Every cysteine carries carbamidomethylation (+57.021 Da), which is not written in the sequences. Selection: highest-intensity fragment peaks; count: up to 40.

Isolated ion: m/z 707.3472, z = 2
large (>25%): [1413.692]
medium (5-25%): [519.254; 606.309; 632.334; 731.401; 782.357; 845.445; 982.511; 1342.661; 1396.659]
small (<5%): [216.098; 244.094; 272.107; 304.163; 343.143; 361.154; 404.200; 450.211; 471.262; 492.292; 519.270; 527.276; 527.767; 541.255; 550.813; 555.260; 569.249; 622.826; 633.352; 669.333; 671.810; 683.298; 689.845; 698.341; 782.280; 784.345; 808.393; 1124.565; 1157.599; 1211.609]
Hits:
#1 AMSAAHNVLTNER [99%]
Molecular formula: C57H96N20O20S; Calculated monoisotopic mass: 1412.6830 Da; Error: -2.3 ppm; Organism: Caulobacter vibrioides; Peptide ends: one end was not made by the enzyme
Fragment matches: {"216.098": "int TN", "244.094": "int NE", "272.107": "b3-H2O", "304.163": "y2", "343.143": "b4-H2O", "361.154": "b4", "519.254": "y4", "527.276": "y9++", "541.255": "a6", "569.249": "b6", "606.309": "y11++", "632.334": "y5", "683.298": "b7", "698.341": "precursor-H2O++", "731.401": "y6", "782.357": "b8", "845.445": "y7", "982.511": "y8", "1124.565": "y10", "1211.609": "y11", "1342.661": "y12", "1413.692": "precursor"}

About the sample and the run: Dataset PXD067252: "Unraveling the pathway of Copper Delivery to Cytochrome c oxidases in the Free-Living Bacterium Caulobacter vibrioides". Source species: Caulobacter vibrioides NA1000. Sample conditions: strain: NA1000; material: whole cells. Digestion protease: trypsin. MS used: timsTOF Pro.